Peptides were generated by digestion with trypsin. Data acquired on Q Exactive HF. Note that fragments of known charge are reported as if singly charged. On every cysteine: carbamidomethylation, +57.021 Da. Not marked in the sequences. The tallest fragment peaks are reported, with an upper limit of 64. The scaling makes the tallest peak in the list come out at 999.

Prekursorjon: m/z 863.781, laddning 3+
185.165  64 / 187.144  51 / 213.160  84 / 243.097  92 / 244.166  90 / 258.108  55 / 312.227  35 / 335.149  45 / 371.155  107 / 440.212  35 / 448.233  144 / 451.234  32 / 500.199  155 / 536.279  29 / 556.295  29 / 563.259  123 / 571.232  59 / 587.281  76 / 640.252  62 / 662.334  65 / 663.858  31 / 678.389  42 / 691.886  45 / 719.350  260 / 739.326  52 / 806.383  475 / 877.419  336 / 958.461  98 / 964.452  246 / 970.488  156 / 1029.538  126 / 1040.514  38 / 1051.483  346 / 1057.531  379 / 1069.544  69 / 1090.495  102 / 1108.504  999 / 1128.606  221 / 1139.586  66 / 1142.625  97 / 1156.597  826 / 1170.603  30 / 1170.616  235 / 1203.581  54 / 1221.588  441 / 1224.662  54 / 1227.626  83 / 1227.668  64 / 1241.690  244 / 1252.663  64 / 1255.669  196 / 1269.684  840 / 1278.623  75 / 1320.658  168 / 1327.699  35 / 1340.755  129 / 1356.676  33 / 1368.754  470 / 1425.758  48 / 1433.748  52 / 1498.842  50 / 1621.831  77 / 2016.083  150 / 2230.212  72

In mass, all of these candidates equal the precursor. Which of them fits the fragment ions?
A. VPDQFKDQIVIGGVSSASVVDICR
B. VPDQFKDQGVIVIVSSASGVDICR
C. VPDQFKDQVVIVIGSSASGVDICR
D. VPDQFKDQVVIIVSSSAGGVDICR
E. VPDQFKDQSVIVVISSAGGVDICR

(C)

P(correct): 99%
Fragment annotation:
* 185.165 = internal-VI-CO
* 213.160 = internal-VI
* 312.227 = internal-VVI
* 335.149 = y2+
* 440.212 = b4+
* 448.233 = y3+
* 563.259 = y4+
* 587.281 = b5+
* 662.334 = y5+
* 719.350 = y6+
* 806.383 = y7+
* 877.419 = y8+
* 958.461 = b8+
* 964.452 = y9+
* 1029.538 = a9+
* 1040.514 = b9-NH3+
* 1051.483 = y10+
* 1057.531 = b9+
* 1090.495 = y11-H2O+
* 1108.504 = y11+
* 1128.606 = a10+
* 1139.586 = y21++
* 1156.597 = b10+
* 1203.581 = y12-H2O+
* 1221.588 = y12+
* 1241.690 = a11+
* 1252.663 = b11-NH3+
* 1269.684 = b11+
* 1320.658 = y13+
* 1340.755 = a12+
* 1368.754 = b12+
* 1433.748 = y14+